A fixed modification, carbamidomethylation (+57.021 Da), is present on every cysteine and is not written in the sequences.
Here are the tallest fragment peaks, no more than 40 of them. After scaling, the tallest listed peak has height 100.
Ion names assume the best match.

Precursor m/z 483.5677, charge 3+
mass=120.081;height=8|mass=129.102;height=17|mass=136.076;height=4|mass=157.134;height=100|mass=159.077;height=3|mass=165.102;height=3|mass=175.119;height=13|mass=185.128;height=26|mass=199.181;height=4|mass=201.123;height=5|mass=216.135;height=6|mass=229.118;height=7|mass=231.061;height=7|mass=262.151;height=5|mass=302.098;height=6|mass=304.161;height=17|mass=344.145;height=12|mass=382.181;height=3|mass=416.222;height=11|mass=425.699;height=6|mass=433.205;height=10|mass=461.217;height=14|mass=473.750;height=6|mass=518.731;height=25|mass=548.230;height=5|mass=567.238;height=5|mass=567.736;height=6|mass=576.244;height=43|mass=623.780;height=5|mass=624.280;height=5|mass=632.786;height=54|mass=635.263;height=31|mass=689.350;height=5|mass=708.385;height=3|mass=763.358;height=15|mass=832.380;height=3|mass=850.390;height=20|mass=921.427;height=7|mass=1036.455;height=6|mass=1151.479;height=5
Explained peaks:
175.119: y1+
304.161: y2+
433.205: y3+
548.230: y4+
635.263: y5+
763.358: y6+
382.181: y6++
850.390: y7+
425.699: y7++
921.427: y8+
461.217: y8++
1036.455: y9+
518.731: y9++
1151.479: y10+
576.244: y10++
632.786: y11++
185.128: b2+
832.380: y7-H2O+
567.238: y10-H2O++
567.736: y10-NH3++
623.780: y11-H2O++
157.134: a2+
159.077: int. AS
201.123: int. ID-CO
216.135: int. SK
229.118: int. ID
231.061: int. DD
302.098: int. DDA
344.145: int. IDD
624.280: y11-H2O++ isotope
What it could be:
  AIIDDASKSDEER [near certain, 99%]
Calculated mass: 1447.6791 Da; From protein: Small ribosomal subunit protein uS14 (rpsN, Q2SU40); Measured neutral mass: 1447.681 Da; Residues the ladder does not order: A1-I2

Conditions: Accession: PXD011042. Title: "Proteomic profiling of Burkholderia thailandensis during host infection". The study covers Homo sapiens and Burkholderia thailandensis. Recorded for this sample: extract: total lysate (input); fraction: gel band 10. Proteins were digested with trypsin. These spectra were measured on Q Exactive.